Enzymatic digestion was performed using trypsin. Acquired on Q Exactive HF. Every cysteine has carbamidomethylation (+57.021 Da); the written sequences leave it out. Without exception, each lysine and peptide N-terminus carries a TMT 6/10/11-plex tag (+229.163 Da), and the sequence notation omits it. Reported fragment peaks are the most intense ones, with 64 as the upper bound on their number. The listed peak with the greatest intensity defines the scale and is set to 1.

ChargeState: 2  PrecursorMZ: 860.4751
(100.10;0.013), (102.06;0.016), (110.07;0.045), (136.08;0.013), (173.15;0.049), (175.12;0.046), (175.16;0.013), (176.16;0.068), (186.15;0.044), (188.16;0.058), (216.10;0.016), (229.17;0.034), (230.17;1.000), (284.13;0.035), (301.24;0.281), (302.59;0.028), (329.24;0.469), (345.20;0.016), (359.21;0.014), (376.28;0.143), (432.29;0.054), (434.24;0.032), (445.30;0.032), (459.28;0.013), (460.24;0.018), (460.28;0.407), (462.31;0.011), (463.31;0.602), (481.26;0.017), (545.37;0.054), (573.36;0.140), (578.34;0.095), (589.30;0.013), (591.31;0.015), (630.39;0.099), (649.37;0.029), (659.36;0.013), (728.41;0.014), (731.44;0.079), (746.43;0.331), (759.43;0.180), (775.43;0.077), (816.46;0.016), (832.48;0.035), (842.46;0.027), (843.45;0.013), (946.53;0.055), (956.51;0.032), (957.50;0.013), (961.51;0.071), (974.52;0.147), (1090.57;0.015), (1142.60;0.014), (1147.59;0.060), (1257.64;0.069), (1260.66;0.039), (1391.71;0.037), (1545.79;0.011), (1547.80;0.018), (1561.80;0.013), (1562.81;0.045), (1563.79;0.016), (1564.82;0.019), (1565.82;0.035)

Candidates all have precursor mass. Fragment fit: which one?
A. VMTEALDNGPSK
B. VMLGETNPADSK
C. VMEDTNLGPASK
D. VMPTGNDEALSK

VMLGETNPADSK, choice B.

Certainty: 99%
Peak annotations:
Imm-E 102.06
int(TN) 216.10
cleaved tag 230.17
int(PAD) 284.13
a(1) 301.24
b(1) 329.24
y(1) 376.28
a(2) 432.29
y(2)-H2O 445.30
b(2) 460.28
y(2) 463.31
y(7)(2+) 481.26
a(3) 545.37
b(3) 573.36
y(3) 578.34
b(4) 630.39
y(4) 649.37
y(5)-H2O 728.41
a(5) 731.44
y(5) 746.43
b(5) 759.43
b(6)-H2O 842.46
y(6)-NH3 843.45
a(7) 946.53
b(7)-H2O 956.51
b(7)-NH3 957.50
y(7) 961.51
b(7) 974.52
y(8) 1090.57
b(9) 1142.60
y(9) 1147.59
b(10) 1257.64
y(10) 1260.66
y(11) 1391.71